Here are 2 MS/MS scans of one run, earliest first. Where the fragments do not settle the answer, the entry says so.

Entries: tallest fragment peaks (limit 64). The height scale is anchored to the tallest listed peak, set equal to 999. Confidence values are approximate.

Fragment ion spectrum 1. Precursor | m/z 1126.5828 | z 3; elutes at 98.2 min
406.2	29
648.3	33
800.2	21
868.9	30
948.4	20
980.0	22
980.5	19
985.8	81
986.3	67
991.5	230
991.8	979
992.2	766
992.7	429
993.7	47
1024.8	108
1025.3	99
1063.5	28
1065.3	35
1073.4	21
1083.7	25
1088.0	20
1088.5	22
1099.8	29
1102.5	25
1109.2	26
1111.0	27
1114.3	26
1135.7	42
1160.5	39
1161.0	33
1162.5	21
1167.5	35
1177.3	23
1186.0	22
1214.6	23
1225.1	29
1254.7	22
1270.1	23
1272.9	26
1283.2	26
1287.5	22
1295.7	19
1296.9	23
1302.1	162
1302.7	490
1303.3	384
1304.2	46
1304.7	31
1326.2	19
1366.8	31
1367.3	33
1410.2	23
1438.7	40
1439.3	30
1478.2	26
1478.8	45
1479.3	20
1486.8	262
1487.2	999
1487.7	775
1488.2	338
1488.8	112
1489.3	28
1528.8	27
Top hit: no confident match

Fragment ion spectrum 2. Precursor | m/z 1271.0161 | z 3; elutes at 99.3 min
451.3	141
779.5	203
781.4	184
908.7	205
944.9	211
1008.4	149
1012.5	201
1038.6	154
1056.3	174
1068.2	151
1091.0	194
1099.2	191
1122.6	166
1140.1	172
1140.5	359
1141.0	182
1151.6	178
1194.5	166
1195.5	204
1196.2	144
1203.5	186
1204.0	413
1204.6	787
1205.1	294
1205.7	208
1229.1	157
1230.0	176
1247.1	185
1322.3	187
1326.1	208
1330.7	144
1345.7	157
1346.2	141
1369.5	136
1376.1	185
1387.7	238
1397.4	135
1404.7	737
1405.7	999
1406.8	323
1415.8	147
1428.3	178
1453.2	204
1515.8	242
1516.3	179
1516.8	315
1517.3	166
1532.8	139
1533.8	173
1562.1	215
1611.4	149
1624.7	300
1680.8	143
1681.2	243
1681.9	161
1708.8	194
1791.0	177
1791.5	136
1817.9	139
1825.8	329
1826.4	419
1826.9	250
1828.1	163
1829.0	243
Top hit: unidentified

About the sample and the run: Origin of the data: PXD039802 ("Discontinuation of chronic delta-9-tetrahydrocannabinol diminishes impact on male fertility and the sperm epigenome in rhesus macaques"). Species: Macaca mulatta. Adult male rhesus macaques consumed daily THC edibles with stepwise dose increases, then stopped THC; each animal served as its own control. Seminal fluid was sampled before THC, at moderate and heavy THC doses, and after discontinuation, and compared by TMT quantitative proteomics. Recorded for this sample: run type: fraction series; material: seminal fluid; mixed conditions: pre-THC, moderate THC, heavy THC and post-discontinuation samples plus pooled reference. Protein cleavage by trypsin. Source instrument: Orbitrap Fusion. Fragment m/z values are accurate only to about 0.5.